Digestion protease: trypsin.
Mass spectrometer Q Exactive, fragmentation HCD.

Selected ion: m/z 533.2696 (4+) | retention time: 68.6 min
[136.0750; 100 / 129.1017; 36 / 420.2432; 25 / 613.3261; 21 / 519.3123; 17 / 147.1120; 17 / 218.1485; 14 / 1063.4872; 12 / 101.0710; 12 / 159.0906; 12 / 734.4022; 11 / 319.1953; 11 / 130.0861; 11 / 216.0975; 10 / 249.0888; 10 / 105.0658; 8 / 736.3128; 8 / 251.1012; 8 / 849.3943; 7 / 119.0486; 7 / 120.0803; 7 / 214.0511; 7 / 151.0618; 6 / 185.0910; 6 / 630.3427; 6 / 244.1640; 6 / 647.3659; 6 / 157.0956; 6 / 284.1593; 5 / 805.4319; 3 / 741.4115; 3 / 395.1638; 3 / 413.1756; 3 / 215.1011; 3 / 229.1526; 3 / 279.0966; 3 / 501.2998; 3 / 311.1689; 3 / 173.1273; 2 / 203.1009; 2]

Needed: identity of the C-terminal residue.
Lysine, written K.

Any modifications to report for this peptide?
Yes. Present: oxidation on M2.

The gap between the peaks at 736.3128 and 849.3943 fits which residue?
The gap comes to 113.0815. The residue that fits is leucine or isoleucine (L/I), residue mass 113.0841.

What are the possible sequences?
TM[Oxidation]TEKEIVDYVASQVTTAK
Estimated confidence: high, 99%

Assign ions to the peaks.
{"101.0710": "Q immonium", "129.1017": "y1-H2O+", "130.0861": "y1-NH3+", "136.0750": "Y immonium", "147.1120": "y1+", "185.0910": "b2-CH4SO+", "203.1009": "TT internal", "215.1011": "VD internal", "216.0975": "SQ internal", "218.1485": "y2+", "249.0888": "b2+", "251.1012": "DY-CO internal", "279.0966": "DY internal", "319.1953": "y3+", "420.2432": "y4+", "501.2998": "y5-H2O+", "519.3123": "y5+", "630.3427": "y6-NH3+", "647.3659": "y6+", "734.4022": "y7+", "736.3128": "b6+", "805.4319": "y8+", "849.3943": "b7+", "1063.4872": "b9+"}

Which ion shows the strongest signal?
The annotation at m/z 136.0750 is Y immonium, which stands for the immonium ion of tyrosine.

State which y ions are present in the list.
y1, y2, y3, y4, y5, y6, y7 and y8.

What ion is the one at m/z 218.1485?
m/z 218.1485, ion y2+, the last 2 residues (AK), charge 1+.